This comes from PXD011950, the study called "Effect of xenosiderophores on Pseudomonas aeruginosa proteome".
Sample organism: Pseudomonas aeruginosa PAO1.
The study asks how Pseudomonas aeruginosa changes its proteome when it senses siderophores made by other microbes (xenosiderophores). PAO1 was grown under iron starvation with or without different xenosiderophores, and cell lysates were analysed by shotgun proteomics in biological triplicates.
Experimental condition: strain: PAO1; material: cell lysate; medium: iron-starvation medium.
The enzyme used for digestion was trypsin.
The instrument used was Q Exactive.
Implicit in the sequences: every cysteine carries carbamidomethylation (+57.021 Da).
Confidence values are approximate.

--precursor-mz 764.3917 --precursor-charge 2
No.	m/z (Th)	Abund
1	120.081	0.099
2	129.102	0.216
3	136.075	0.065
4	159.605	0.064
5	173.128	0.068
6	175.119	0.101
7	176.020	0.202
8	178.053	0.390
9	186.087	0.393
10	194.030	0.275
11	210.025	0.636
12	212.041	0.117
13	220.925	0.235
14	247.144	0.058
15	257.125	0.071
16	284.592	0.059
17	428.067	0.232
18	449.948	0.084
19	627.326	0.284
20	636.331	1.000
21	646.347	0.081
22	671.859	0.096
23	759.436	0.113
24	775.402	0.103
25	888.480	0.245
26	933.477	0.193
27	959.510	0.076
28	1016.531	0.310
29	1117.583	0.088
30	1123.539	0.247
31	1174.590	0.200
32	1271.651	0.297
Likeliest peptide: ANAPGTGAELADLTAR 0.99
Mods: none; Chemical formula: C63H106N20O24; Calculated monoisotopic mass: 1526.7689 Da; Bonds covered: 10 of 15; Source protein: Probable transcriptional regulator (PA0533, Q9I603); Organism: Pseudomonas aeruginosa
Peak annotations: 175.119 y1, 646.347 y6, 759.436 y7, 888.480 y8, 959.510 y9, 1016.531 y10, 1117.583 y11, 1174.590 y12, 1271.651 y13, 636.331 y13^2, 671.859 y14^2, 186.087 b2, 257.125 b3, 627.326 y13-18^2